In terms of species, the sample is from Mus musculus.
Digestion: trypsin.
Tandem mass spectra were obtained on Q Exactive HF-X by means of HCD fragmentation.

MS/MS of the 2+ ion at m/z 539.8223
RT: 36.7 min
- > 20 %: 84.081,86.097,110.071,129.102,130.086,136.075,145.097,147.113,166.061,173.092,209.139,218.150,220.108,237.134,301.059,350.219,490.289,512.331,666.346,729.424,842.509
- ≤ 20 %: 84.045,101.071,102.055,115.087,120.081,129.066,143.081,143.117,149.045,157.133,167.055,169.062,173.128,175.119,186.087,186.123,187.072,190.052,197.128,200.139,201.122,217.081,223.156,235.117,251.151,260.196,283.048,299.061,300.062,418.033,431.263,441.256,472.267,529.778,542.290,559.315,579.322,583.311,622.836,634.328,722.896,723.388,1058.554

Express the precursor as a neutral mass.
First m/z − 1.00728, then × 2: 1077.630 Da.

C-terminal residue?
Residue: lysine (K).

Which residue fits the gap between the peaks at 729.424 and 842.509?
Delta = 113.085; match: leucine or isoleucine (L/I) (residue mass 113.084).

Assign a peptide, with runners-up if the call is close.
1. VHLGLQGNLK [0.99]

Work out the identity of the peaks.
{"147.113": "y1", "260.196": "y2", "431.263": "y4", "559.315": "y5", "729.424": "y7", "842.509": "y8", "490.289": "y9 2+", "237.134": "b2", "350.219": "b3", "129.102": "y1-H2O", "130.086": "y1-NH3", "542.290": "y5-NH3", "209.139": "a2", "84.045": "Imm-Q-NH3", "84.081": "Imm-K-NH3", "86.097": "Imm-L/I", "101.071": "Imm-Q", "110.071": "Imm-H"}

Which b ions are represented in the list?
b2 and b3.

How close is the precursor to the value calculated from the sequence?
Using the theoretical m/z of 539.8220, one obtains an error of +0.5 ppm.